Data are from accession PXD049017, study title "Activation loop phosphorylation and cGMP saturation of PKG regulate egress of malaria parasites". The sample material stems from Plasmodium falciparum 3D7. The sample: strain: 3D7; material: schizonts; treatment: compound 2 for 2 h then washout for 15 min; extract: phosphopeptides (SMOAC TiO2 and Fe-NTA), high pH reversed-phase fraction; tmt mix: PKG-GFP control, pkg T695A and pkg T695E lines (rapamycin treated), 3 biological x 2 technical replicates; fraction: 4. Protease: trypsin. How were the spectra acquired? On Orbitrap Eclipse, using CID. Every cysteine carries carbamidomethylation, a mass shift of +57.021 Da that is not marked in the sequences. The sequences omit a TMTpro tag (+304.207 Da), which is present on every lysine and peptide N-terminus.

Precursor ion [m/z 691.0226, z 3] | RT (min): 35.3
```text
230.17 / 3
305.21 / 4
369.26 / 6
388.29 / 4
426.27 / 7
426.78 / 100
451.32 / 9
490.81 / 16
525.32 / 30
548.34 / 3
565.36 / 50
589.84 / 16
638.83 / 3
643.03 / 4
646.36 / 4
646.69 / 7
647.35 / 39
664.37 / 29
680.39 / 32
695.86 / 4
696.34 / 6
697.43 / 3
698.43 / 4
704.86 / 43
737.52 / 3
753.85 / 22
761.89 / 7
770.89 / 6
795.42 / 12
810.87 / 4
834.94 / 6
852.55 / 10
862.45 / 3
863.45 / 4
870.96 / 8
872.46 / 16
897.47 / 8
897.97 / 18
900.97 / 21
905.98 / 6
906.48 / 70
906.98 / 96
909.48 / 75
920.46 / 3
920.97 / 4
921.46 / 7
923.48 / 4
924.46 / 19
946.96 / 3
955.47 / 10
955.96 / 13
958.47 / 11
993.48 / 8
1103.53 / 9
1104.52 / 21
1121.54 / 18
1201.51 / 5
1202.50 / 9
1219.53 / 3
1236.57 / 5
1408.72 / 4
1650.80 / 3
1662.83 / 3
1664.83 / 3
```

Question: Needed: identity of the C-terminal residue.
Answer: K = lysine.

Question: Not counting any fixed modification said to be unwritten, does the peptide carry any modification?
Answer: Yes; phosphorylation on S4.

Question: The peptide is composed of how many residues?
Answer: Residue count: 9.

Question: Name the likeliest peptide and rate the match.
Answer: KDQS(+79.97)EDDNK
Conf.: 0.99
Competing matches: -

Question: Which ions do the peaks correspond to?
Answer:
m/z 305.21: tag ion
m/z 369.26: b1 2+
m/z 426.78: b2 2+
m/z 451.32: y1
m/z 490.81: b3 2+
m/z 525.32: b4-H3PO4 2+
m/z 548.34: y2-NH3
m/z 565.36: y2
m/z 589.84: b5-H3PO4 2+
m/z 638.83: b5 2+
m/z 647.35: b6-H3PO4 2+
m/z 680.39: y3
m/z 696.34: b6 2+
m/z 704.86: b7-H3PO4 2+
m/z 737.52: b1
m/z 753.85: b7 2+
m/z 761.89: b8-H3PO4 2+
m/z 795.42: y4
m/z 810.87: b8 2+
m/z 852.55: b2
m/z 924.46: y5
m/z 993.48: y6-H3PO4
m/z 1121.54: y7-H3PO4
m/z 1201.51: y7-H2O
m/z 1202.50: y7-NH3
m/z 1219.53: y7
m/z 1236.57: y8-H3PO4
m/z 1408.72: b7-H3PO4